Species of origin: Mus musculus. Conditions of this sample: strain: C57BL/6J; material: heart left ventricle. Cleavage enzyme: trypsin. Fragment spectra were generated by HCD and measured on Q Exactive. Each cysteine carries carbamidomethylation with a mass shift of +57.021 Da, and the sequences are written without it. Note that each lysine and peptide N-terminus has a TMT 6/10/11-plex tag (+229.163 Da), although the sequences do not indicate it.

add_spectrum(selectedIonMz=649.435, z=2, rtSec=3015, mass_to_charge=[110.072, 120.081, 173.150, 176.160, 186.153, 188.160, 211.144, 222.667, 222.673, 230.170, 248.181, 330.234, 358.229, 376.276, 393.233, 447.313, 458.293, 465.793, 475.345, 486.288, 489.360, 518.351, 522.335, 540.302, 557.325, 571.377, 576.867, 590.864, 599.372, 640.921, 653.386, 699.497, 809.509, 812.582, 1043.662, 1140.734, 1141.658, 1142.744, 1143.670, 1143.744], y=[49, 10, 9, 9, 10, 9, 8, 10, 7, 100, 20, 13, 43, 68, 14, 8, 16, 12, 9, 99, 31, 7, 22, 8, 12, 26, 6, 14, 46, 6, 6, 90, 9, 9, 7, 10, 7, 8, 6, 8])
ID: QQIPILK [98%]
Molecular formula: C55[13C]8H110N12[15N]2O14
Explained intensity: 66%
Cleavages seen: 5 of 6
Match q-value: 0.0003
Protein: Omega-amidase NIT2 (Nit2, Q9JHW2)
Protein positions: 256-262
Order not fixed by the main ion series: P4-I5
Explained peaks: 376.276 y1 +K, 489.360 y2 +L, 699.497 y4 +PI, 812.582 y5 +I, 358.229 b1 +Q, 486.288 b2 +Q, 599.372 b3 +I, 809.509 b5 +PI, 330.234 a1, 458.293 a2, 571.377 a3, 640.921 prec-NH3^2, 211.144 int. IP, 230.170 whole tag